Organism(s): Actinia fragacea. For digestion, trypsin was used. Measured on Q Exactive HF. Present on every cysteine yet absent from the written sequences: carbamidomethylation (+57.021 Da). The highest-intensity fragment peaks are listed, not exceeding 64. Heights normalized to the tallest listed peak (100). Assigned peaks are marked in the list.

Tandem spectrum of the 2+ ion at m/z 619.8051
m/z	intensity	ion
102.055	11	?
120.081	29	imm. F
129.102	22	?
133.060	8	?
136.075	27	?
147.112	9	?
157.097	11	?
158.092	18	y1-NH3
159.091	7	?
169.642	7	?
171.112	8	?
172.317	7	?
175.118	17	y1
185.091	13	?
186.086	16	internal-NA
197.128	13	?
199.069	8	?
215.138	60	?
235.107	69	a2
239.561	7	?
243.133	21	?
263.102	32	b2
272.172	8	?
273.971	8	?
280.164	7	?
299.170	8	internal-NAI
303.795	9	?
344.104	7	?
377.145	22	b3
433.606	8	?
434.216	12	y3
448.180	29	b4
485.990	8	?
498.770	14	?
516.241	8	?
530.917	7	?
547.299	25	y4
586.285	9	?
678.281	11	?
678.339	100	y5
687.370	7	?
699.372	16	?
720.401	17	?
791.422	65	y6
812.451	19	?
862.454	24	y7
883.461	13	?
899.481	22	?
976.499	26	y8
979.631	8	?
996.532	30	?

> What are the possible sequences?
1) DFNAIMLQMR - 0.99

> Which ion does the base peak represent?
The m/z 678.339 peak is y5, meaning the last 5 residues (MLQMR), charge 1+.

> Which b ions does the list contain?
b2, b3 and b4.

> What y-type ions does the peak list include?
y1, y3, y4, y5, y6, y7 and y8.

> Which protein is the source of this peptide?
Uncharacterized protein LOC116306425 isoform X1 (LOC116306425, A0A6P8IYU9, Actinia tenebrosa), residues 843 to 852.